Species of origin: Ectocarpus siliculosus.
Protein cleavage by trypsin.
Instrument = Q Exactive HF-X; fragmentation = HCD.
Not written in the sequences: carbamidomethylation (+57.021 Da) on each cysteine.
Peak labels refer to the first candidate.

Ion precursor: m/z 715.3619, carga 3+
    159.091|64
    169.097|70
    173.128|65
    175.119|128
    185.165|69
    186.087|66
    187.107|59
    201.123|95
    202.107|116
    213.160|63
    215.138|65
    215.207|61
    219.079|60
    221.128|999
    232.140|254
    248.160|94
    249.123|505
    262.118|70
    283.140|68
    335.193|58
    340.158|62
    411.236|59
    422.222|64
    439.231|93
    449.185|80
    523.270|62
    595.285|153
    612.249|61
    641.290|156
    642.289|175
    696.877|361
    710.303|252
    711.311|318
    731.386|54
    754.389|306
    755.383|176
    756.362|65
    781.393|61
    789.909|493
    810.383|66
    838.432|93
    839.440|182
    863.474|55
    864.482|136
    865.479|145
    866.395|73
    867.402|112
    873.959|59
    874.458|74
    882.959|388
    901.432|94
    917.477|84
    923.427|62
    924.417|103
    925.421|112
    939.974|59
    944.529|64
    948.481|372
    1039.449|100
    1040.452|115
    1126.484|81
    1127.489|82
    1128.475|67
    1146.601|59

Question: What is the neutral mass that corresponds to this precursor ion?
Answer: In daltons, 2143.064, from (m/z − 1.00728) × 3.

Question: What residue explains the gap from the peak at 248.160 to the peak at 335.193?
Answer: Between the peaks lies a gap of 87.033, matching serine (S), for which the residue mass is 87.032.

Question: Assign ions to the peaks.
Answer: 248.160 y(2) +TK | 335.193 y(3) +S | 422.222 y(4) +S | 523.270 y(5) +T | 838.432 y(8) +PFA | 696.877 y(13)++ | 754.389 y(14)++ +N[+0.9840] | 789.909 y(15)++ +A | 839.440 y(16)++ +V | 882.959 y(17)++ +S | 948.481 y(18)++ +M | 249.123 b(2) +TF | 781.393 y(15)-NH3++ | 873.959 y(17)-H2O++ | 449.185 b(4)-H2O | 221.128 a(2) | 169.097 internal SV-H2O | 187.107 internal SV | 219.079 internal MS | 874.458 y(17)-H2O++ iso1

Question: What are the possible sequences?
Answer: {"TFMSVAN[+0.9840]GIDRLPFATSSTK": "99%"}

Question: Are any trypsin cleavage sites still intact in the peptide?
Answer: No cut occurred after R11, so the count is 1.

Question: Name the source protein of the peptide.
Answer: Protein disulfide-isomerase (Pdi3, D7FM90), residues 170 to 189.

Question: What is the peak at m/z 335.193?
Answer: Identity of m/z 335.193: y(3) - the last 3 residues (STK), charge 1+.